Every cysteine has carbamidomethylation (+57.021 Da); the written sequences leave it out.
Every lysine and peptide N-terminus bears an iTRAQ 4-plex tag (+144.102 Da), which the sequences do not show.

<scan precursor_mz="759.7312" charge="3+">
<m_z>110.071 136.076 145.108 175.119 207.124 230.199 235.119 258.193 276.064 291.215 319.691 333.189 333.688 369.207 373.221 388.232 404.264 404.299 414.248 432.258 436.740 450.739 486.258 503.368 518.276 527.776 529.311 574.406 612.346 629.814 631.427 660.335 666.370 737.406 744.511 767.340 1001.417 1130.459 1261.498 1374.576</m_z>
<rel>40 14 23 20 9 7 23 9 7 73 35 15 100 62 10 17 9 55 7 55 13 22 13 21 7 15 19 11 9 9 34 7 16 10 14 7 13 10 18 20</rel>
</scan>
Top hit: STVPHAYATADCDLGAVLK [confident, 99%]
Formula: C94[13C]6H161N25[15N]2O31S | Theoretical neutral mass: 2276.1715 Da | Error: +0.1 ppm | Cleavages seen: 14 of 18 | Order not fixed by the main ion series: S1-T2, T9-D11, C12-D13
Interpreted peaks:
- H immonium, 110.071
- Y immonium, 136.076
- intact tag, 145.108
- PH-CO internal, 207.124
- PH internal, 235.119
- DC internal, 276.064
- y1, 291.215
- b2, 333.189
- b5(2+), 333.688
- b6(2+), 369.207
- a3, 404.264
- y2, 404.299
- b3-H2O, 414.248
- b3, 432.258
- b7(2+), 450.739
- b8(2+), 486.258
- y3, 503.368
- b9-H2O(2+), 527.776
- b4, 529.311
- y4, 574.406
- b11(2+), 629.814
- y5, 631.427
- b5, 666.370
- b6, 737.406
- y6, 744.511
- b13(2+), 767.340

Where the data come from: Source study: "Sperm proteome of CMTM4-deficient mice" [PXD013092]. Sample origin: Mus musculus. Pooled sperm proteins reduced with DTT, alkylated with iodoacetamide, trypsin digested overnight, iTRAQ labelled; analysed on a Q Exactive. Sample details: material: sperm; itraq mix: Cmtm4 knockout and wild type. The enzyme used for digestion was trypsin. Instrument used: Q Exactive.